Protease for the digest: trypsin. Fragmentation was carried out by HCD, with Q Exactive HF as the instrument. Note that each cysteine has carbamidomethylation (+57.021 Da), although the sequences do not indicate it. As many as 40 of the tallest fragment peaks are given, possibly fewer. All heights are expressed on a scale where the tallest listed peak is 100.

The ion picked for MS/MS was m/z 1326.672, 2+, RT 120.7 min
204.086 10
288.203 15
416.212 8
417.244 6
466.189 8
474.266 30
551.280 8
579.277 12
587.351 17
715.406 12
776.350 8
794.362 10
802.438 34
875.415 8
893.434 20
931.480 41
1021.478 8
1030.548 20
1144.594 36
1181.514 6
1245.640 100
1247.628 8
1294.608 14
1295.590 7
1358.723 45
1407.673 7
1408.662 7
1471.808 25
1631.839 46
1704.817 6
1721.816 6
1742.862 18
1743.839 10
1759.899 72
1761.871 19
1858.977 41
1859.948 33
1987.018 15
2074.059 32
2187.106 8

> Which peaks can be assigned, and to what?
y2: 288.20
y3: 417.24
y4: 474.27
y5: 587.35
y6: 715.41
y7: 802.44
y8: 931.48
y9: 1030.55
y10: 1144.59
y11: 1245.64
y12: 1358.72
y13: 1471.81
y14: 1631.84
y15: 1759.90
y16: 1858.98
y17: 1987.02
y18: 2074.06
y19: 2187.11
b4: 466.19
b5: 579.28
b7: 794.36
b8: 893.43
b9: 1021.48
b10: 1181.51
b11: 1294.61
b12: 1407.67
y15-NH3: 1742.86
b7-H2O: 776.35
b8-H2O: 875.42
b15-NH3: 1704.82
a5: 551.28
int. SSQL: 416.21

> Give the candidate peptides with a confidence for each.
YSSQLSQVQCLITNVESQLGEIR
ID confidence: 0.99

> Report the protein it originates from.
Keratin, type I cuticular Ha1 (Krt31, Q61765, Mus musculus), residues 307 to 329; the same sequence is also encoded elsewhere (other genes: 3).

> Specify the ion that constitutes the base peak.
You are looking at y11 at m/z 1245.640, which corresponds to the last 11 residues (TNVESQLGEIR), charge 1+.